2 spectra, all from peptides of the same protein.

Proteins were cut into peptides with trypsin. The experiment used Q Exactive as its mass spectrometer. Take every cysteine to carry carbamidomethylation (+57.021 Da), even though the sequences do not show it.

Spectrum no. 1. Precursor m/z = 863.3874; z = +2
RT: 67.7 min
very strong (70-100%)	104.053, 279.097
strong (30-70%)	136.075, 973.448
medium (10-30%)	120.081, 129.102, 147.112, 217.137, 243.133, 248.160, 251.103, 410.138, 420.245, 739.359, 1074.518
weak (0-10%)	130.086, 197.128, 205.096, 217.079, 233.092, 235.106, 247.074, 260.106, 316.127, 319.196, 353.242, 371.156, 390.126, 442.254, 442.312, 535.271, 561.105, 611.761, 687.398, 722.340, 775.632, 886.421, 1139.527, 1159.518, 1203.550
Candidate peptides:
- YDMLETSFGFDTATK 0.99
Peak identities:
* 279.097 = b2+
* 104.053 = imm. M
* 136.075 = imm. Y
* 973.448 = y9+
* 420.245 = y4+
* 120.081 = imm. F
* 251.103 = a2+
* 248.160 = y2+
* 739.359 = y7+
* 147.112 = y1+
* 410.138 = b3+
* 243.133 = LE internal
* 129.102 = y1-H2O+
* 1074.518 = y10+
* 247.074 = DM internal
* 886.421 = y8+
* 535.271 = y5+
* 130.086 = y1-NH3+
* 319.196 = y3+
* 1203.550 = y11+
* 205.096 = FG internal
* 722.340 = y7-NH3+
* 217.079 = DT internal
* 235.106 = SF internal

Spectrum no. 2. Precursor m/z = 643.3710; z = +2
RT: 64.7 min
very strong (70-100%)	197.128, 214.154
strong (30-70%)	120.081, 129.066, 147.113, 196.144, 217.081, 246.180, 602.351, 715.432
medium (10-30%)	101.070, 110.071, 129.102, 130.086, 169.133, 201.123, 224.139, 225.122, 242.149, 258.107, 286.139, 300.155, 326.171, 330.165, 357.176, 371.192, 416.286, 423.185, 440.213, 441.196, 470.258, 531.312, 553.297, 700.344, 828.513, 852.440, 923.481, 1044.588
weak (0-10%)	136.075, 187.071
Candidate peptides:
- QITDIIADAVVK 0.99
Peak identities:
* 214.154 = a2+
* 715.432 = y7+
* 602.351 = y6+
* 246.180 = y2+
* 217.081 = TD internal
* 147.113 = y1+
* 129.102 = y1-H2O+
* 440.213 = b4-H2O+
* 1044.588 = y10+
* 416.286 = y4+
* 330.165 = ITD internal
* 441.196 = b4-NH3+
* 326.171 = b3-NH3+
* 357.176 = ADAV internal
* 130.086 = y1-NH3+
* 225.122 = b2-NH3+
* 101.070 = a1+
* 923.481 = b9-H2O+
* 852.440 = b8-H2O+
* 300.155 = IAD internal
* 242.149 = b2+
* 371.192 = IADA internal
* 828.513 = y8+
* 224.139 = b2-H2O+
* 258.107 = ADA internal
* 531.312 = y5+
* 553.297 = b5-H2O+
* 286.139 = DAV internal
* 187.071 = AD internal

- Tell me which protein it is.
  Pyrophosphate--fructose 6-phosphate 1-phosphotransferase (pfp, A0AA87TFM1, Treponema medium).

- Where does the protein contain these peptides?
  YDMLETSFGFDTATK (210-224), QITDIIADAVVK (285-296).

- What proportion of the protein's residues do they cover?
  Coverage = 27/556 residues = 5%.